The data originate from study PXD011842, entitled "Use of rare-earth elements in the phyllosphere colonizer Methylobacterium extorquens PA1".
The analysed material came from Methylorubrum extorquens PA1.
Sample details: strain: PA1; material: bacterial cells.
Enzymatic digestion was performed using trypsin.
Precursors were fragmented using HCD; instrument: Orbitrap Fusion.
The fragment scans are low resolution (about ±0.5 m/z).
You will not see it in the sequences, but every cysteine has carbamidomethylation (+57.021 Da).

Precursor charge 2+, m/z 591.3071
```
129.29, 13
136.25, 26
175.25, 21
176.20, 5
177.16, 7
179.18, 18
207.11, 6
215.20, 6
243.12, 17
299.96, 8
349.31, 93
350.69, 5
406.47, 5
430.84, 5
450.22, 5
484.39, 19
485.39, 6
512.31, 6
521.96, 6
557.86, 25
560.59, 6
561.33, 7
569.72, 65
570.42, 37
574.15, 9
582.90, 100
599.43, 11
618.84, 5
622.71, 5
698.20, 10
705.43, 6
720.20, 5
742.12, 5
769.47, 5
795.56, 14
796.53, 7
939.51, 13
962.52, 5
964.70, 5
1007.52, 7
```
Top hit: [Carbamyl]-YYDGRPVIR
P(correct): 0.90
Modified residues: carbamylation on the N-terminus | Molecular formula: C53H80N16O15 | Calculated monoisotopic mass: 1180.5989 Da | Precursor error: +0.6 ppm | Explained intensity: 37% | Protein: Small ribosomal subunit protein uS8 (rpsH, A0A1S1PAI5) | Neutral mass: 1180.600 Da
Assignments: 175.25 is y1+, 484.39 is y4+, 243.12 is y4++, 349.31 is y6++, 207.11 is b1+, 698.20 is b5+, 1007.52 is b8+, 179.18 is a1+, 795.56 is b6+ or y7-NH3+, 136.25 is immonium Y